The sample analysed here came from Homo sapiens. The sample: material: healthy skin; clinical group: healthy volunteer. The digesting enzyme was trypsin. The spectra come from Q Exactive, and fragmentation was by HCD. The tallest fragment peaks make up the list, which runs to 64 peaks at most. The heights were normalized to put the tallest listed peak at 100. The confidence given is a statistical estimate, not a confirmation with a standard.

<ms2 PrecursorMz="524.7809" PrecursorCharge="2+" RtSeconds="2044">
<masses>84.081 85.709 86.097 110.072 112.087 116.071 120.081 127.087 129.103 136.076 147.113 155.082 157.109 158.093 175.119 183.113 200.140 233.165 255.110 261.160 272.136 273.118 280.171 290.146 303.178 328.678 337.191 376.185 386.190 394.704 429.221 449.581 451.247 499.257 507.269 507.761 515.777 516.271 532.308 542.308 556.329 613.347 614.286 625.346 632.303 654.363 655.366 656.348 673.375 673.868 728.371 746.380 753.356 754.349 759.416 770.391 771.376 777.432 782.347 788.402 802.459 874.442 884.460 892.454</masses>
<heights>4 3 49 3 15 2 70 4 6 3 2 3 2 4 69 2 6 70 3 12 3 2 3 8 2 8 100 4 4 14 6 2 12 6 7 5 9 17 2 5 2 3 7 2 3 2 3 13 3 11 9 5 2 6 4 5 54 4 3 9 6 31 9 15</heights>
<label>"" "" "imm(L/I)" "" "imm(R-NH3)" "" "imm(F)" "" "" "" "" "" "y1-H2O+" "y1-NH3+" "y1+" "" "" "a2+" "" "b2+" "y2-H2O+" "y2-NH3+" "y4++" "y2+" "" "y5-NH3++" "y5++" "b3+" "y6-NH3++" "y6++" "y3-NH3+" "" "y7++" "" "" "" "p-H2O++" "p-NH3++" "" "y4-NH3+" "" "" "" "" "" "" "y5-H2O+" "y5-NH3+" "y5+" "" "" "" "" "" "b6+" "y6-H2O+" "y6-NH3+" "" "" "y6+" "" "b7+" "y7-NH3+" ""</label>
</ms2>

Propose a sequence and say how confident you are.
{"FIDNLRDR": "near certain"}

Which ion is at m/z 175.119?
m/z 175.119: y1+, the last residue (R), charge 1+.

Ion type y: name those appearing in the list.
y1, y2, y4, y5, y6 and y7.

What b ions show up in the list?
b2, b3, b6 and b7.